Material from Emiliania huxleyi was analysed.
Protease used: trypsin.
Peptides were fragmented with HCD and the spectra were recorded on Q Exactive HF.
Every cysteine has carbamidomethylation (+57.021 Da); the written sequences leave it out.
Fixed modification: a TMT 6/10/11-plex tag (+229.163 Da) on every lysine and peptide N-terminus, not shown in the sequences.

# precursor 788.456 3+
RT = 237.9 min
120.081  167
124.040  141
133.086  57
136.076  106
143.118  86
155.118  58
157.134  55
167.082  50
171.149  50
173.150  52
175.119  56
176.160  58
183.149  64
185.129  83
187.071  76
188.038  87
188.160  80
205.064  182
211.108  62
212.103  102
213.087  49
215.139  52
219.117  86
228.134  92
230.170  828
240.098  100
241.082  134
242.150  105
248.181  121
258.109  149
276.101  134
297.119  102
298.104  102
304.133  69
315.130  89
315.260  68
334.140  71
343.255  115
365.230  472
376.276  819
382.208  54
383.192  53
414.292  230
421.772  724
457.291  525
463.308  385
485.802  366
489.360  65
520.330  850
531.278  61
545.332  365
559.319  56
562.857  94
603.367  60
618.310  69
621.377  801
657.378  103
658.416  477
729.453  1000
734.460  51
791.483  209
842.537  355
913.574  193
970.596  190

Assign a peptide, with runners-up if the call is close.
LAMIAIAGM[Oxidation]VVQEGITGSK - 0.99

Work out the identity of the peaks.
157.13 (int(IA-CO)); 185.13 (int(IA)); 187.07 (int(EG)); 205.06 (int(GM[Oxidation])); 215.14 (int(IT)); 228.13 (int(VQ)); 230.17 (intact tag); 240.10 (int(QE-H2O)); 242.15 (int(IAG)); 258.11 (int(QE)); 276.10 (int(AGM[Oxidation])); 297.12 (int(QEG-H2O)); 304.13 (int(GM[Oxidation]V)); 315.13 (int(QEG)); 315.26 (a1); 343.26 (b1); 376.28 (y1); 414.29 (b2); 463.31 (y2); 520.33 (y3); 545.33 (b3); 603.37 (y4-H2O); 621.38 (y4); 658.42 (b4); 729.45 (b5); 734.46 (y5); 791.48 (y6); 842.54 (b6); 913.57 (b7); 970.60 (b8)

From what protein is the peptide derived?
Light harvesting protein (EHUX00137_LOCUS12214, A0A7S3S207), residues 218 to 236 (shared; other genes: 1).

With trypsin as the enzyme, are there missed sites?
None present.

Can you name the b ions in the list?
b1, b2, b3, b4, b5, b6, b7 and b8.